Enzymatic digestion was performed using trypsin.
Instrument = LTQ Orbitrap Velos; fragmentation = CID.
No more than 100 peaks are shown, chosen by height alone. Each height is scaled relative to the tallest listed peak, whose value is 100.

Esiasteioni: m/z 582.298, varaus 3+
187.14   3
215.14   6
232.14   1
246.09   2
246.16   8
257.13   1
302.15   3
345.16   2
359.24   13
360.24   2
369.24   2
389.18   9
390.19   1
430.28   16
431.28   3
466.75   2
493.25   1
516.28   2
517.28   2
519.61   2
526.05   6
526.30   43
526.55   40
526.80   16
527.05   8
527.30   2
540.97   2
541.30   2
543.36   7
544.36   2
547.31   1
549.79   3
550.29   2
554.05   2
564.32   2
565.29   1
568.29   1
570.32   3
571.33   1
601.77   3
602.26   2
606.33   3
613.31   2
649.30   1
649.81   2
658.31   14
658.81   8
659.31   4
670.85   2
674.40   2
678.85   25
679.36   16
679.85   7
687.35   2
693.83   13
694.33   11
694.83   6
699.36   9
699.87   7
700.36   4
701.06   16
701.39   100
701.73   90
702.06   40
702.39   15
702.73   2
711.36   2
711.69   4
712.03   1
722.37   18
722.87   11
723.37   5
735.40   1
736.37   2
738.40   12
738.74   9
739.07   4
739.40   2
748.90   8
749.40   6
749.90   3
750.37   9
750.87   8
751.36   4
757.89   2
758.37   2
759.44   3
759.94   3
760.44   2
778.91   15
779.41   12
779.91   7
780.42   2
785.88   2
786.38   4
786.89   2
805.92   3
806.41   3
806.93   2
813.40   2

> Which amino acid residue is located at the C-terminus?
That is arginine (R).

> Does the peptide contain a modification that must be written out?
Yes, as follows: deamidation on Q9.

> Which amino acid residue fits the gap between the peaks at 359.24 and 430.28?
The peaks are 71.04 apart, matching alanine (A) with residue mass 71.04.

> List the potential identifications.
GMLSPPMVQ(+0.98)EMIALAR, near certain, 99%

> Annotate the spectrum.
246.16 is y2; 359.24 is y3; 430.28 is y4; 543.36 is y5; 674.40 is y6; 466.75 is y8(2+); 516.28 is y9(2+); 678.85 is y12(2+); 722.37 is y13(2+); 778.91 is y14(2+); 519.61 is y14(3+); 302.15 is b3; 389.18 is b4; 813.40 is b8; 360.24 is y3 13C; 390.19 is b4 13C; 431.28 is y4 13C; 544.36 is y5 13C; 679.36 is y12(2+) 13C; 679.85 is y12(2+) 13C2; 722.87 is y13(2+) 13C; 723.37 is y13(2+) 13C2; 779.41 is y14(2+) 13C; 779.91 is y14(2+) 13C2